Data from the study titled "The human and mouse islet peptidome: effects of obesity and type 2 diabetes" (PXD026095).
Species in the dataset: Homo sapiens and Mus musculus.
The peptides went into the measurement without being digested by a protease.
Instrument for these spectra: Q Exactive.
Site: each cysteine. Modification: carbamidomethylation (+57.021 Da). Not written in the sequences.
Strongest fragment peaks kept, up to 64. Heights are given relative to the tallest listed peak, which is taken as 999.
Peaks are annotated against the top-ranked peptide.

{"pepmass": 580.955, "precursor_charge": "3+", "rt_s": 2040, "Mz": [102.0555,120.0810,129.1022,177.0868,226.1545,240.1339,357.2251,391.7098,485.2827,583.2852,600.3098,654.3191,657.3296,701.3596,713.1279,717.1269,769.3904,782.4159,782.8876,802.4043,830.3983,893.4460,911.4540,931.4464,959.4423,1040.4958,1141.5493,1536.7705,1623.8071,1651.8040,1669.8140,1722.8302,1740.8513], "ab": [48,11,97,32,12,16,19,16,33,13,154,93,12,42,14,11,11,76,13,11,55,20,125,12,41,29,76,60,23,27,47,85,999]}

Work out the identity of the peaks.
imm(E) at 102.0555, imm(F) at 120.0810, y2 at 177.0868, b3 at 357.2251, y7++ at 391.7098, b4 at 485.2827, b5-NH3 at 583.2852, b5 at 600.3098, y6 at 654.3191, b11-NH3++ at 657.3296, b6 at 701.3596, y7 at 782.4159, b13++ at 782.8876, a7 at 802.4043, b7 at 830.3983, y8-H2O at 893.4460, y8 at 911.4540, a8 at 931.4464, b8 at 959.4423, y9 at 1040.4958, y10 at 1141.5493, a14 at 1623.8071, b14 at 1651.8040, parent at 1740.8513

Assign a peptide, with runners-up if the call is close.
RSLQDTEEKSRSFSA
Posterior probability: 0.99
Lower-ranked matches: -

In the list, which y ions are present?
y2, y6, y7, y8, y9 and y10.

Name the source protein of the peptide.
Pro-glucagon (GCG, P01275, Homo sapiens), residues 21 to 35.

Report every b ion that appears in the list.
b3, b4, b5, b6, b7, b8, b13 and b14.